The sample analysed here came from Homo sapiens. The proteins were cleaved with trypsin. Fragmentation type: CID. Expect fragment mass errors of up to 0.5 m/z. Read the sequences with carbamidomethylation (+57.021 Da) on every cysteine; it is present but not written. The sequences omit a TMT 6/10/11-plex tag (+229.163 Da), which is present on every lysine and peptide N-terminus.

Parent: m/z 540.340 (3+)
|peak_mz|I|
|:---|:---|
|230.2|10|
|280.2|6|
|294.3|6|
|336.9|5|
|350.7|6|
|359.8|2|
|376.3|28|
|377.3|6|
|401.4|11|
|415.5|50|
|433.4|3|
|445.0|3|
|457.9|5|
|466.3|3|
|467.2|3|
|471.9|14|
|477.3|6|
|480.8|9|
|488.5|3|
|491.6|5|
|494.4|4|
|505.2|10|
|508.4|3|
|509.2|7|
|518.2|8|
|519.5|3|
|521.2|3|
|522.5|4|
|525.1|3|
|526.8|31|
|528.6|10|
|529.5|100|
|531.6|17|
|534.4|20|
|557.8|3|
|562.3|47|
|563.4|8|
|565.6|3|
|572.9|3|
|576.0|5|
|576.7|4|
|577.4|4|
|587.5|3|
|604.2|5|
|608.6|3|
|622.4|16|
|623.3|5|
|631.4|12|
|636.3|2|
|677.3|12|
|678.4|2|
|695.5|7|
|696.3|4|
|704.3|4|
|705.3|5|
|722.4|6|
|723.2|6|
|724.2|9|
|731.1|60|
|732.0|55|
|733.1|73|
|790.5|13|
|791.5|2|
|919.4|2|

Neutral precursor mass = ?
Result 1617.998 Da; calc: (m/z − 1.00728) × 3.

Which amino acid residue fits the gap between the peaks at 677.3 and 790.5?
The two peaks differ by 113.2; this matches leucine or isoleucine (L/I), residue mass 113.1.

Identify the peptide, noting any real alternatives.
  KLELDGEK [0.99]

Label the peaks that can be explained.
- y1, 376.3
- y1 13C, 377.3
- b3 2+, 415.5
- b4 2+, 471.9
- y2, 505.2
- b5 2+, 529.5
- prec-H2O 3+, 534.4
- b6 2+, 557.8
- y3, 562.3
- y3 13C, 563.4
- b1, 587.5
- b7 2+, 622.4
- y4, 677.3
- y4 13C, 678.4
- y5, 790.5
- y5 13C, 791.5
- y6, 919.4

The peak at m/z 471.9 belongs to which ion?
Identity of m/z 471.9: b4 2+ - the first 4 residues (KLEL), charge 2+.

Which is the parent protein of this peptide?
Beta-adducin (ADD2, P35612), residues 576 to 583.